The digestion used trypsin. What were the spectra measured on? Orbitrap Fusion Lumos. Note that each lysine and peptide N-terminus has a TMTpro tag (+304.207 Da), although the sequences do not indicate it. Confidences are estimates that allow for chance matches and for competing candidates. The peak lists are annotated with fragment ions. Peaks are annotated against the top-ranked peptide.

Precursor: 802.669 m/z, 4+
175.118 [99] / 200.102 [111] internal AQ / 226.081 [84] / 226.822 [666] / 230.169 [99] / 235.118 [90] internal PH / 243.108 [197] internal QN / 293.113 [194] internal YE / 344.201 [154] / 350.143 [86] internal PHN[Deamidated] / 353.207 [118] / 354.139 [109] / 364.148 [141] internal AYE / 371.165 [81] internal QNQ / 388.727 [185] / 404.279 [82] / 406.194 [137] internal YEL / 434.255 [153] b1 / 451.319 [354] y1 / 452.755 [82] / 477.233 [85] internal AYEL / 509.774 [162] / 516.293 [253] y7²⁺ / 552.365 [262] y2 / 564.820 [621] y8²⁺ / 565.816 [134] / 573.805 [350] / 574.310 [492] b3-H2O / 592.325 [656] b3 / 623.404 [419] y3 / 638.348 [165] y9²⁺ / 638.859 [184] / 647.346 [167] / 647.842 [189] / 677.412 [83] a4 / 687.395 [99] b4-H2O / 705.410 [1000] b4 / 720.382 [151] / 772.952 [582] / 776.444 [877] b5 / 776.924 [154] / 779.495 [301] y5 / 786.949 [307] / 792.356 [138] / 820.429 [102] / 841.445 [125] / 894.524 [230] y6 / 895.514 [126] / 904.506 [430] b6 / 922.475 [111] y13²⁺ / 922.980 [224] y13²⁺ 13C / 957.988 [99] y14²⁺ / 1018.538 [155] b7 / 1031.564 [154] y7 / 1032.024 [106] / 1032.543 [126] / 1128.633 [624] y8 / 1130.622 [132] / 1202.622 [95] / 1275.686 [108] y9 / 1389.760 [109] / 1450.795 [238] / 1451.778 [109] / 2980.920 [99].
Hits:
1. EGTLAQNQFAYELYFPHN[Deamidated]GVATK	near certain
Modified residues: deamidation on N18; Chemical formula: C135[13C]14H221N31[15N]4O43; Calculated monoisotopic mass: 3206.6534 Da; Intensity explained: 62%; Bonds covered: 16 of 22; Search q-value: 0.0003; Protein match: Lipoprotein (Bd3380, Q6MI02); Location: 204-226